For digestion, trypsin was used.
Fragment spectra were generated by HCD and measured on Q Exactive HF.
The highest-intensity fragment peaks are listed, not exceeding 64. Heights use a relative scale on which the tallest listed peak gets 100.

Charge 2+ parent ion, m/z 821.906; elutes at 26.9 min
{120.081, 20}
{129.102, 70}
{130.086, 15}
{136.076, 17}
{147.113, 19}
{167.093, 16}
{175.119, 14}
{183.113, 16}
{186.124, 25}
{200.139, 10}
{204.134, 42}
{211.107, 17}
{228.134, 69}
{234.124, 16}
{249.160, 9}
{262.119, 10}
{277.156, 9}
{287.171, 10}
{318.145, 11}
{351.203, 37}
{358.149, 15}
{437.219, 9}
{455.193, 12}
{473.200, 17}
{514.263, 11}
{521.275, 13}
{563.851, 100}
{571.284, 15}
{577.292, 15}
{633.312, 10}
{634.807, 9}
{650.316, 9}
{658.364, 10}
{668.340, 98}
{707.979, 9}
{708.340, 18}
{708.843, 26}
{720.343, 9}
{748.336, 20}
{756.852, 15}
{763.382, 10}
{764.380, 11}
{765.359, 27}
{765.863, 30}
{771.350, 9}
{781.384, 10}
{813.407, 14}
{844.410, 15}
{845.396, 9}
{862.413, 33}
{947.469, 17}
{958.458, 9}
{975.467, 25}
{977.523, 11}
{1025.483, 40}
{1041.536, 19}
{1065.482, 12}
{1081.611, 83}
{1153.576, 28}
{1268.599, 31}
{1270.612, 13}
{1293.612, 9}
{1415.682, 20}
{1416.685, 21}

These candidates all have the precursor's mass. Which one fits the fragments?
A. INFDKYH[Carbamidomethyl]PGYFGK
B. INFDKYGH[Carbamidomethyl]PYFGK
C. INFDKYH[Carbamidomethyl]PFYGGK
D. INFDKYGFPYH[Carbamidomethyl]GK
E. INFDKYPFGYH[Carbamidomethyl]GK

Answer: A

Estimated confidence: strong, 90%
Interpreted peaks:
  147.113 y1
  204.134 y2
  351.203 y3
  514.263 y4
  571.284 y5
  668.340 y6
  862.413 y7
  1025.483 y8
  1153.576 y9
  577.292 y9++
  1268.599 y10
  634.807 y10++
  1415.682 y11
  708.340 y11++
  765.359 y12++
  228.134 b2
  781.384 b6
  975.467 b7
  720.343 b11++
  129.102 y1-H2O
  130.086 y1-NH3
  186.124 y2-H2O
  845.396 y7-NH3
  756.852 y12-NH3++
  211.107 b2-NH3
  473.200 b4-NH3
  763.382 b6-H2O
  200.139 a2
  947.469 a7
  234.124 internal NF-CO
  262.119 internal NF
  318.145 internal PGY
  358.149 internal YH[Carbamidomethyl]
  120.081 Imm-F
  136.076 Imm-Y
  708.843 y11++ isotope
  765.863 y12++ isotope
  1416.685 y11 isotope